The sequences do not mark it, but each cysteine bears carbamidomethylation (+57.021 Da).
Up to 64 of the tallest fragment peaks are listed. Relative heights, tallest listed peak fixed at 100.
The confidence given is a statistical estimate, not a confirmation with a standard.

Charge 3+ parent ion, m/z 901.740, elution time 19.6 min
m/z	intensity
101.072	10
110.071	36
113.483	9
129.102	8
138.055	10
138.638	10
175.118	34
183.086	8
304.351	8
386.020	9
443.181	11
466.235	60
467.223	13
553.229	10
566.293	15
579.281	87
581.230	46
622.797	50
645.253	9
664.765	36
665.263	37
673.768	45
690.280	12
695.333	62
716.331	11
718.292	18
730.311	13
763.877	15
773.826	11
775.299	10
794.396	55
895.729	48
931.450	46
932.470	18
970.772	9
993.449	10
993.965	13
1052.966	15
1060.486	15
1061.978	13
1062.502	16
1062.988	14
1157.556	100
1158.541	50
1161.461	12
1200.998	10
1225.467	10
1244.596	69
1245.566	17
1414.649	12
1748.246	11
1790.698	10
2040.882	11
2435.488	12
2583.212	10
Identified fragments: 101.072 is Q immonium, 110.071 is H immonium, 175.118 is y(1), 443.181 is b(8)-18^2, 466.235 is y(7)^2, 467.223 is y(3), 566.293 is y(4), 579.281 is y(9)^2, 581.230 is b(5), 622.797 is y(10)^2, 645.253 is b(11)^2, 664.765 is b(12)-18^2, 665.263 is b(12)-17^2, 673.768 is b(12)^2, 695.333 is y(5), 718.292 is b(6), 730.311 is b(13)^2, 773.826 is b(14)^2, 775.299 is b(7), 794.396 is y(6), 895.729 is precursor-18^3, 931.450 is y(7), 993.449 is y(17)^2, 1060.486 is y(8), 1061.978 is y(18)^2, 1157.556 is y(9), 1161.461 is b(10), 1244.596 is y(10)
Candidates, best first:
1) Q[Deamidated]EQGHHGQEEQGLSPEHVEVYER - high
2) QEQ[Deamidated]GHHGQEEQGLSPEHVEVYER - very low
Calculated mass: 2702.1957 Da | Order not fixed by the main ion series: Q1-H5, Q8-E10, Y21-E22

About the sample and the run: Organism(s): Homo sapiens. Recorded for this sample: material: ejaculated spermatozoa. Fragmentation mode: HCD.